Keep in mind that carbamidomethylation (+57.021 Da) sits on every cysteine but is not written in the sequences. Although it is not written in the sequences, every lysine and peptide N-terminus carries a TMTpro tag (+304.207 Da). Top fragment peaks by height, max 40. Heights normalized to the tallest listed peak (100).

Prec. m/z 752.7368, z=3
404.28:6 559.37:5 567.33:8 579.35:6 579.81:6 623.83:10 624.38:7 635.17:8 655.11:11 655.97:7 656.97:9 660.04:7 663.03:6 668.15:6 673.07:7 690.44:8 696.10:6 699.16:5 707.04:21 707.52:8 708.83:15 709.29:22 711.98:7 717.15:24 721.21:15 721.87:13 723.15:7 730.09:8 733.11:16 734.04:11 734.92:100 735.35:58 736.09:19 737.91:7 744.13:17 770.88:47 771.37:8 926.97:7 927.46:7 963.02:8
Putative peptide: AESLNLATAAAVCLYASAR (low, 60%) / other (low, 40%)
Fragment ions:
404.28,y4+
567.33,y5+
663.03,y13++
623.83,b10++
709.29,b12++
926.97,b15++
579.35,b9-H2O++

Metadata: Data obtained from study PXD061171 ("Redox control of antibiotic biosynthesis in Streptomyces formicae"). Sampled organism(s): Streptomyces formicae. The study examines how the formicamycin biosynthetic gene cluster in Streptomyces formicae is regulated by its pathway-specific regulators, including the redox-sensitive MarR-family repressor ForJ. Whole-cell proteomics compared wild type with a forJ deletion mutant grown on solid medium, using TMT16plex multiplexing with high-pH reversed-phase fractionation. Recorded for this sample: material: whole-cell biomass; medium: SFM agar; time: 5 days growth. Digested with trypsin. Mass spectrometer Orbitrap Eclipse, fragmentation CID. The fragment scans are low resolution (about ±0.5 m/z).